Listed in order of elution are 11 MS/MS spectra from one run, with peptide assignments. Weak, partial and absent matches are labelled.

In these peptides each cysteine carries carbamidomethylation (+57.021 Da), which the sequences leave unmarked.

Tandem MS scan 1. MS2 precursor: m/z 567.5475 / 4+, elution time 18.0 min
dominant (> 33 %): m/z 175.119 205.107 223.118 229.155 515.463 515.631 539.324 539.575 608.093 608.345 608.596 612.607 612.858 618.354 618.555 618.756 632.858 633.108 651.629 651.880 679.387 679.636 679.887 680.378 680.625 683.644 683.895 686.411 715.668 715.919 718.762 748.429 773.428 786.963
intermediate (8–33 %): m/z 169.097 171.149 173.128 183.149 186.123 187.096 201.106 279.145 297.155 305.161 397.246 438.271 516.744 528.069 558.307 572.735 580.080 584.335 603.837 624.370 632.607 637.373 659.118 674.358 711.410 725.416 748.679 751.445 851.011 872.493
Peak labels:
- 438.271: y3
- 624.370: y5
- 725.416: y6
- 872.493: y7
Proposed peptide: NQQTTIEHKVDTFTSVYKK [low]

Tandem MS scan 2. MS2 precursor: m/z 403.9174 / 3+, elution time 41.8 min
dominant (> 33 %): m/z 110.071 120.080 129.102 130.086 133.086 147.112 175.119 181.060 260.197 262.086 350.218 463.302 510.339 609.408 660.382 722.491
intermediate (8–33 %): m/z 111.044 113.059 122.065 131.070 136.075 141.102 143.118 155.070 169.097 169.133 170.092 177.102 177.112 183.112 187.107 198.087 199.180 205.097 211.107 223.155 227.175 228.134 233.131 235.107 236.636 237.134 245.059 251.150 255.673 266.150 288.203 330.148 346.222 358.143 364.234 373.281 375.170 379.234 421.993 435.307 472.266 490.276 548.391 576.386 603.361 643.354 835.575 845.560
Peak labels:
- 147.112: y1
- 260.197: y2
- 373.281: y3
- 510.339: y4
- 255.673: y4 2+
- 609.408: y5
- 722.491: y6
- 835.575: y7
- 228.134: b2
- 375.170: b3
- 129.102: y1-H2O
- 130.086: y1-NH3
- 211.107: b2-NH3
- 358.143: b3-NH3
- 350.218: int. LVH
- 364.234: int. HIL
- 463.302: int. ILVH
- 110.071: immonium H
Proposed peptide: LNM(+15.99)ILVHILK [very high]
Error: -0.9 ppm
Explained intensity: 39%
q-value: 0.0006

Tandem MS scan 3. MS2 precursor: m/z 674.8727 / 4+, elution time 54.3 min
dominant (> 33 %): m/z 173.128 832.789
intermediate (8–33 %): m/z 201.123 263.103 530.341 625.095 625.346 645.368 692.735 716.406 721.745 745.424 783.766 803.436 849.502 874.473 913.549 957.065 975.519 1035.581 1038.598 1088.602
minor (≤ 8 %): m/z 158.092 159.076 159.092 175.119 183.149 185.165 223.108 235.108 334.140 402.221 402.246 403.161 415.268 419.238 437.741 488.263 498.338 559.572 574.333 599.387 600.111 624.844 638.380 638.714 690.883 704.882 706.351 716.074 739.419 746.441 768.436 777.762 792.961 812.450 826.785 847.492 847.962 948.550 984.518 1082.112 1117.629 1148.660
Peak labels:
- 175.119: y1
- 402.246: y3
- 530.341: y4
- 645.368: y5
- 716.406: y6
- 803.436: y7
- 402.221: y7 2+
- 874.473: y8
- 437.741: y8 2+
- 975.519: y9
- 488.263: y9 2+
- 1088.602: y10
- 792.961: y14 2+
- 849.502: y15 2+
- 913.549: y16 2+
- 957.065: y17 2+
- 638.380: y17 3+
- 1038.598: y18 2+
- 692.735: y18 3+
- 1082.112: y19 2+
- 721.745: y19 3+
- 1117.629: y20 2+
- 745.424: y20 3+
- 783.766: y21 3+
- 832.789: y22 3+
- 624.844: y22 4+
- 201.123: b2
- 158.092: y1-NH3
- 948.550: y17-NH3 2+
- 173.128: a2
- 159.076: int. AS
- 235.108: int. FD-CO
- 263.103: int. FD
- 334.140: int. FDA
- 625.095: y22 4+ iso1
- 625.346: y22 4+ iso2
- 638.714: y17 3+ iso1
Proposed peptide: SIFDASYSKLNRLILTASADKNLR [very high]
Error: -1.5 ppm
Explained intensity: 84%
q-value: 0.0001

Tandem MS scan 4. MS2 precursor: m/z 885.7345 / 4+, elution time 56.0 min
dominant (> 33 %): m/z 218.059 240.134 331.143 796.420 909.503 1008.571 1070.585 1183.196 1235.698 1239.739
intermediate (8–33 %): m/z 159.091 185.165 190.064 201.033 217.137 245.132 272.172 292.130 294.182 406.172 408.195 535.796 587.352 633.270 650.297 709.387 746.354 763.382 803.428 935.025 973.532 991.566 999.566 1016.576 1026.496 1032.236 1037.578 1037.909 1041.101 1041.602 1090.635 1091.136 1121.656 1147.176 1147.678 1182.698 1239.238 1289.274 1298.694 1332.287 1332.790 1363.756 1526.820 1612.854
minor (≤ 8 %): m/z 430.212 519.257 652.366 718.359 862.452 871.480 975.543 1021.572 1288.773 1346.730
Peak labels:
- 272.172: y2
- 587.352: y5
- 294.182: y5 2+
- 803.428: y7
- 973.532: y9
- 1070.585: y10
- 535.796: y10 2+
- 1298.694: y12
- 1612.854: y15
- 935.025: y17 2+
- 991.566: y18 2+
- 1041.101: y19 2+
- 1090.635: y20 2+
- 1147.176: y21 2+
- 1182.698: y22 2+
- 1239.238: y23 2+
- 1288.773: y24 2+
- 1332.287: y25 2+
- 1037.578: y29 3+
- 871.480: y32 4+
- 218.059: b2
- 331.143: b3
- 430.212: b4
- 190.064: a2
- 1037.909: y29 3+ iso1
- 1041.602: y19 2+ iso1
- 1091.136: y20 2+ iso1
- 1147.678: y21 2+ iso1
- 1183.196: y22 2+ iso1
- 1239.739: y23 2+ iso1
- 1289.274: y24 2+ iso1
Proposed peptide: GCIVDANM(+15.99)SVLALVVLKKGEKDIPGLTDTTIPR [very high]
Error: -0.4 ppm
Explained intensity: 49%
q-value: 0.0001

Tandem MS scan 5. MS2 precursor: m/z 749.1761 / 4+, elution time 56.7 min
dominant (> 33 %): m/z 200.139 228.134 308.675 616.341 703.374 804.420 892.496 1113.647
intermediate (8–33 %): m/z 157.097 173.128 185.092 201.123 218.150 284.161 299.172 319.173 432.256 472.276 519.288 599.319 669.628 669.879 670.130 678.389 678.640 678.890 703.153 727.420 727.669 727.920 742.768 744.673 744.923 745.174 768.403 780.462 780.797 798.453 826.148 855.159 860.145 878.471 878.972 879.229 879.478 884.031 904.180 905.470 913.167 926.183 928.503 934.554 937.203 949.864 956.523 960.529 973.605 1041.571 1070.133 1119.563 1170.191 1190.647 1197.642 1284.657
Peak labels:
- 218.150: y2
- 884.031: y16 2+
- 934.554: y17 2+
- 1070.133: y20 2+
- 1113.647: y21 2+
- 742.768: y21 3+
- 1170.191: y22 2+
- 780.462: y22 3+
- 826.148: y23 3+
- 855.159: y24 3+
- 904.180: y25 3+
- 678.389: y25 4+
- 937.203: y26 3+
- 703.153: y26 4+
- 727.420: y27 4+
- 185.092: b2
- 284.161: b3
- 768.403: b7
- 1284.657: b13
- 860.145: b24 3+
- 926.183: b26 3+
- 949.864: b27 3+
- 200.139: y2-H2O
- 201.123: y2-NH3
- 960.529: b19-H2O 2+
- 157.097: a2
- 744.673: precursor-H2O 4+
- 744.923: precursor-NH3 4+
- 678.640: y25 4+ iso1
- 678.890: y25 4+ iso2
- 727.669: y27 4+ iso1
- 727.920: y27 4+ iso2
- 745.174: precursor-NH3 4+ iso1
- 780.797: y22 3+ iso1
Proposed peptide: SPVFSHLSASLTGLAIIRSRQLQDVVAK [high]
Error: -2.3 ppm
Explained intensity: 48%
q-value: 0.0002

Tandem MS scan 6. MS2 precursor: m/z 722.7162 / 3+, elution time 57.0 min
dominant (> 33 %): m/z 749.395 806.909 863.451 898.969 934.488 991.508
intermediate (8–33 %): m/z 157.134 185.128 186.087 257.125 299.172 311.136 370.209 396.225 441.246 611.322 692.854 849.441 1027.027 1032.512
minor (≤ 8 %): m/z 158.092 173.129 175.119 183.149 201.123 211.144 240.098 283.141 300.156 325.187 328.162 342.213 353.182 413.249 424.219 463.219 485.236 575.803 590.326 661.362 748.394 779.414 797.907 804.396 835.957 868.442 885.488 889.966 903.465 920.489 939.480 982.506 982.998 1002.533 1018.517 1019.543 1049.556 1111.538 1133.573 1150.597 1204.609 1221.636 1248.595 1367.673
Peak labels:
- 175.119: y1
- 920.489: y8
- 1150.597: y10
- 575.803: y10 2+
- 1221.636: y11
- 611.322: y11 2+
- 692.854: y12 2+
- 749.395: y13 2+
- 806.909: y14 2+
- 863.451: y15 2+
- 898.969: y16 2+
- 934.488: y17 2+
- 991.508: y18 2+
- 1027.027: y19 2+
- 185.128: b2
- 299.172: b3
- 370.209: b4
- 441.246: b5
- 158.092: y1-NH3
- 804.396: y7-NH3
- 903.465: y8-NH3
- 1002.533: y9-NH3
- 1133.573: y10-NH3
- 1204.609: y11-NH3
- 1367.673: y12-NH3
- 797.907: y14-H2O 2+
- 889.966: y16-H2O 2+
- 982.506: y18-H2O 2+
- 982.998: y18-NH3 2+
- 1018.517: y19-NH3 2+
- 353.182: b4-NH3
- 424.219: b5-NH3
- 157.134: a2
- 342.213: a4
- 413.249: a5
- 173.129: int. VT-CO
- 186.087: int. AN
- 201.123: int. VT
- 257.125: int. ANA
- 300.156: int. AID
- 328.162: int. ANAA
- 463.219: int. DIYA
Proposed peptide: LANAAIDIYAMVVTQSRSSR [very high]
Error: +0.2 ppm
Explained intensity: 88%
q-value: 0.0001
Likely interfering peptide: TSLGQEDVRKSATALIVASLTSANSTIR (4+, m/z 723.15): y5 590.326, y6 661.362, y7 748.394, y8 849.441, y10 1049.556

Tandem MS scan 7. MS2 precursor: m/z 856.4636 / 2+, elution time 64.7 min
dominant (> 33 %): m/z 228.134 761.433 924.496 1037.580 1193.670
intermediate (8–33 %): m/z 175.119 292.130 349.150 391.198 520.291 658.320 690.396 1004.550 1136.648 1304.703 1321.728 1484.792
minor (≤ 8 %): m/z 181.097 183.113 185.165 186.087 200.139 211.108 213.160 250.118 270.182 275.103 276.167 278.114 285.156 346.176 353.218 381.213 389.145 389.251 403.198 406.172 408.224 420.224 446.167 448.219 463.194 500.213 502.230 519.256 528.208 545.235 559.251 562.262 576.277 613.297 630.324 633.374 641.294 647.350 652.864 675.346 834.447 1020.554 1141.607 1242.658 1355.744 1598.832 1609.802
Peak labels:
- 175.119: y1
- 276.167: y2
- 389.251: y3
- 520.291: y4
- 633.374: y5
- 690.396: y6
- 761.433: y7
- 924.496: y8
- 1037.580: y9
- 1136.648: y10
- 1193.670: y11
- 1321.728: y12
- 1484.792: y13
- 1598.832: y14
- 228.134: b2
- 391.198: b3
- 519.256: b4
- 576.277: b5
- 675.346: b6
- 1020.554: y9-NH3
- 1304.703: y12-NH3
- 211.108: b2-NH3
- 502.230: b4-NH3
- 559.251: b5-NH3
- 658.320: b6-NH3
- 200.139: a2
- 647.350: a6
- 185.165: int. VL-CO
- 186.087: int. QG
- 213.160: int. VL
- 250.118: int. NY-CO
- 270.182: int. GVL
- 278.114: int. NY
- 285.156: int. QGV
- 292.130: int. YQ
- 349.150: int. YQG
- 406.172: int. NYQ
- 448.219: int. YQGV
- 463.194: int. NYQG
Proposed peptide: INYQGVLYAGLMLTR [very high]
Error: -0.0 ppm
Explained intensity: 86%
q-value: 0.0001

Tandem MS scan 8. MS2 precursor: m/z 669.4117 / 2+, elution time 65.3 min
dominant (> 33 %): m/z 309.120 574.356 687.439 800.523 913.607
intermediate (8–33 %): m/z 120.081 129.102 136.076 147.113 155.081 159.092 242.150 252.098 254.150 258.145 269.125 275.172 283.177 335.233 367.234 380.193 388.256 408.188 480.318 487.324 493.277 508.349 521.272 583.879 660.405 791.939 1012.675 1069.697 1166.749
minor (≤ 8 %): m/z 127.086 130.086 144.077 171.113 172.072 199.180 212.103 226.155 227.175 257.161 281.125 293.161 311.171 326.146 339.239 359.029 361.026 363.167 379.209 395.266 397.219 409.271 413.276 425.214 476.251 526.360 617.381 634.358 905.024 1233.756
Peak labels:
- 147.113: y1
- 275.172: y2
- 388.256: y3
- 487.324: y4
- 574.356: y5
- 687.439: y6
- 800.523: y7
- 913.607: y8
- 1012.675: y9
- 1069.697: y10
- 1166.749: y11
- 583.879: y11 2+
- 172.072: b2
- 269.125: b3
- 326.146: b4
- 425.214: b5
- 129.102: y1-H2O
- 130.086: y1-NH3
- 257.161: y2-H2O
- 258.145: y2-NH3
- 252.098: b3-NH3
- 309.120: b4-NH3
- 408.188: b5-NH3
- 521.272: b6-NH3
- 634.358: b7-NH3
- 144.077: a2
- 397.219: a5
- 660.405: precursor-H2O 2+
- 127.086: int. GP-CO
- 155.081: int. GP
- 199.180: int. LL-CO
- 212.103: int. GPG
- 227.175: int. LL
- 242.150: int. LQ
- 254.150: int. PGV
- 311.171: int. GPGV
- 367.234: int. PGVL
- 413.276: int. LLSV
- 480.318: int. PGVLL
Proposed peptide: NGPGVLLLSVLQK [very high]
Error: +0.8 ppm
Explained intensity: 76%
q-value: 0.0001

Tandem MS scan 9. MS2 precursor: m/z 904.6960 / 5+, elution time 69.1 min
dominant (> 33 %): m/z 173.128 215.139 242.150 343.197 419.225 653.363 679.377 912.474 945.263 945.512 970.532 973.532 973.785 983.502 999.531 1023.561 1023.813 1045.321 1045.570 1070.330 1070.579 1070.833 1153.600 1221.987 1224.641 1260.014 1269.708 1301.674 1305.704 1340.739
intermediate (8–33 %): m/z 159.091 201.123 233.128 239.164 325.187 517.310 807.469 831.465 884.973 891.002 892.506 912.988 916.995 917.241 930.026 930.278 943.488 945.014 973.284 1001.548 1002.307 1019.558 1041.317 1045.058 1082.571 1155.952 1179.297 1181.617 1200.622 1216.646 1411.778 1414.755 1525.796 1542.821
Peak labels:
- 419.225: y4
- 679.377: y6
- 807.469: y7
- 970.532: y8
- 1200.622: y10
- 1301.674: y11
- 1414.755: y12
- 1542.821: y13
- 999.531: y17 2+
- 1181.617: y20 2+
- 1179.297: y30 3+
- 1221.987: y31 3+
- 242.150: b3
- 343.197: b4
- 973.532: b18 2+
- 1525.796: y13-NH3
- 325.187: b4-H2O
Proposed peptide: AGITSSLLLQANYIKESRIVNHLIENVQLTETYKFIGNTK [high]
Error: -1.1 ppm
Explained intensity: 26%
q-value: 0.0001

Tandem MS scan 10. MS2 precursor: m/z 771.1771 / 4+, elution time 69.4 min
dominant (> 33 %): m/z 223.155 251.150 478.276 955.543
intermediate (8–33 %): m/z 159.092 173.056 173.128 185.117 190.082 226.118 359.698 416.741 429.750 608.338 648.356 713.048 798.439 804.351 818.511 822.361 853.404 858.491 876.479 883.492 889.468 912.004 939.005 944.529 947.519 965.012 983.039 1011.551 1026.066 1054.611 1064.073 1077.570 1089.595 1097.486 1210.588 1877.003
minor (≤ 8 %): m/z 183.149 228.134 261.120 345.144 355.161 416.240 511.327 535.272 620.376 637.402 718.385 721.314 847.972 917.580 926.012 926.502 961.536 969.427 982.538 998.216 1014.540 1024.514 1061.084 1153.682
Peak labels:
- 535.272: y5
- 648.356: y6
- 858.491: y8
- 429.750: y8 2+
- 955.543: y9
- 478.276: y9 2+
- 1054.611: y10
- 1153.682: y11
- 251.150: b2
- 721.314: b6
- 822.361: b7
- 969.427: b8
- 1097.486: b9
- 965.012: b16 2+
- 1014.540: b17 2+
- 1064.073: b18 2+
- 883.492: b23 3+
- 926.502: b24 3+
- 804.351: b7-H2O
- 223.155: a2
Proposed peptide: HLPEDETFQLVSKIYKVVPPILTETGK [very high]
Error: -0.2 ppm
Explained intensity: 50%
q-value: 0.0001

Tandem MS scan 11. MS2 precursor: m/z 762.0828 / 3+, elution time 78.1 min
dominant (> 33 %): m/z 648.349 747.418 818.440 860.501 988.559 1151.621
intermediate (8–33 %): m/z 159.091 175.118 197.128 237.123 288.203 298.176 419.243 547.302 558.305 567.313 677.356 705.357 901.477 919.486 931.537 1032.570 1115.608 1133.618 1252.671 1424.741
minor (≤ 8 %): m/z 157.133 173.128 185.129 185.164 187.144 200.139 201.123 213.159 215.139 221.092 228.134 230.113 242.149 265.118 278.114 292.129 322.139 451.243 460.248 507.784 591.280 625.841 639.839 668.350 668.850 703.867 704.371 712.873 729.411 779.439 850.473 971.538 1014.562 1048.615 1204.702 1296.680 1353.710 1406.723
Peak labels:
- 175.118: y1
- 288.203: y2
- 419.243: y3
- 547.302: y4
- 648.349: y5
- 747.418: y6
- 860.501: y7
- 931.537: y8
- 988.559: y9
- 1151.621: y10
- 1252.671: y11
- 705.357: b6
- 818.440: b7
- 919.486: b8
- 460.248: b8 2+
- 1032.570: b9
- 1133.618: b10
- 567.313: b10 2+
- 1296.680: b11
- 1353.710: b12
- 677.356: b12 2+
- 1424.741: b13
- 712.873: b13 2+
- 729.411: y6-H2O
- 971.538: y9-NH3
- 901.477: b8-H2O
- 451.243: b8-H2O 2+
- 1014.562: b9-H2O
- 507.784: b9-H2O 2+
- 1115.608: b10-H2O
- 558.305: b10-H2O 2+
- 639.839: b11-H2O 2+
- 668.350: b12-H2O 2+
- 1406.723: b13-H2O
- 703.867: b13-H2O 2+
- 157.133: int. AL-CO
- 173.128: int. VT-CO
- 185.129: int. AL
- 185.164: int. LV-CO
- 187.144: int. LT-CO
- 197.128: int. LT-H2O
- 201.123: int. VT
- 213.159: int. LV
- 215.139: int. LT
- 221.092: int. YG
- 230.113: int. TQ
- 237.123: int. TY-CO
- 242.149: int. GAL
- 265.118: int. TY
- 292.129: int. YGA
- 322.139: int. TYG
- 668.850: b12-H2O 2+ iso1
- 704.371: b13-H2O 2+ iso1
Proposed peptide: KVNSEFLTLTYGALVTQMLR [very high]
Error: -1.4 ppm
Explained intensity: 93%
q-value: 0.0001

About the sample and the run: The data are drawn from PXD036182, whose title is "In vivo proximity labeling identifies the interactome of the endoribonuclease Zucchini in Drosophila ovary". The sample was prepared from Drosophila melanogaster. Sample details: material: ovary; genotype: transgenic Zucchini-TurboID; treatment: bait: Zucchini-TurboID; extract: streptavidin-enriched biotinylated peptides. Digestion enzyme: trypsin. Acquired on Orbitrap Eclipse with HCD.